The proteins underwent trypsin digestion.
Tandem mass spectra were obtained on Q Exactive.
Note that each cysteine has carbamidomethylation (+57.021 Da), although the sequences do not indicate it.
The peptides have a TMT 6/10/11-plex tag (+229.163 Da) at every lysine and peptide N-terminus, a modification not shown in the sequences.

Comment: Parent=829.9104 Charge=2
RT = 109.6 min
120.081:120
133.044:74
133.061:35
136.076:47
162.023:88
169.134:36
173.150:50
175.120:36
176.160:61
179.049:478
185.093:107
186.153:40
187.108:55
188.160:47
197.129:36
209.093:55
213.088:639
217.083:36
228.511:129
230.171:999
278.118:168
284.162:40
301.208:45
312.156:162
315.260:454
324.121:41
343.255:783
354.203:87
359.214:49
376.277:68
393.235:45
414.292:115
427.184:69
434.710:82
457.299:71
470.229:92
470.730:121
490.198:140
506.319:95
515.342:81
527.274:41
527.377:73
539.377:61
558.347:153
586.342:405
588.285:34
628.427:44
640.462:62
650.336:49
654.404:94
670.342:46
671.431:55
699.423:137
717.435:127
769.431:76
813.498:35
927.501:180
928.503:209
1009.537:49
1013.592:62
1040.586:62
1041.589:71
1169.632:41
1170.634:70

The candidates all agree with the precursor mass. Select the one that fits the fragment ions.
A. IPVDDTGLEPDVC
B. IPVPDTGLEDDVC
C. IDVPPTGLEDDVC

Which one? A, IPVDDTGLEPDVC. Tally of matched b and y ions: 10 for A, 4 for B and 4 for C.

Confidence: confident, 99%
Peak assignments:
133.044	immonium C(cam)
179.049	y1
230.171	intact tag
278.118	y2
312.156	int(PVD)
315.260	a1
343.255	b1
427.184	int(PVDD)
490.198	y4
539.377	b3
654.404	b4
769.431	b5
927.501	b7
928.503	b7 isotope
1040.586	b8
1041.589	b8 isotope
1169.632	b9